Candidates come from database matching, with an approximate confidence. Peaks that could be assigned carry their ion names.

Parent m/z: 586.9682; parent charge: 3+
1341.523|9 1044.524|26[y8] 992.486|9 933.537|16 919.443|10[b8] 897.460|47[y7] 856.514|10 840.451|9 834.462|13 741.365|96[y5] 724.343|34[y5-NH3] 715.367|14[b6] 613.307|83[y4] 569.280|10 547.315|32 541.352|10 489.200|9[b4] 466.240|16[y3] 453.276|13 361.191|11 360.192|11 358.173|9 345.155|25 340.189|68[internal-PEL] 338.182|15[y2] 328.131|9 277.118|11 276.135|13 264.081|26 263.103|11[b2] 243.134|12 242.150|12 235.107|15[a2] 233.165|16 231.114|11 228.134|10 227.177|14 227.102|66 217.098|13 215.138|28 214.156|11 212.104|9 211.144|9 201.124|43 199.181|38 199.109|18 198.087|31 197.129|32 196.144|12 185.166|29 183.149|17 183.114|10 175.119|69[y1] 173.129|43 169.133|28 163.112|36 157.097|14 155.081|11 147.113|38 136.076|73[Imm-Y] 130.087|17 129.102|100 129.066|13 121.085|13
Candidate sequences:
1) FDPELLFGVQFQYR (confident, 99%)
PTMs: none
Formula: C85H119N19O22
Theoretical neutral mass: 1757.8777 Da
Share of listed intensity explained: 37%
Bonds covered: 10 of 13
From protein: Prostaglandin G/H synthase 1 (PTGS1, P23219)
Taxon: Homo sapiens
Residues the ladder does not order: F1-D2, P3-E4

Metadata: Sample source (organism): Homo sapiens. Sample details: material: cell line; strain: OVKATE. Digest: trypsin. Fragmentation used: HCD.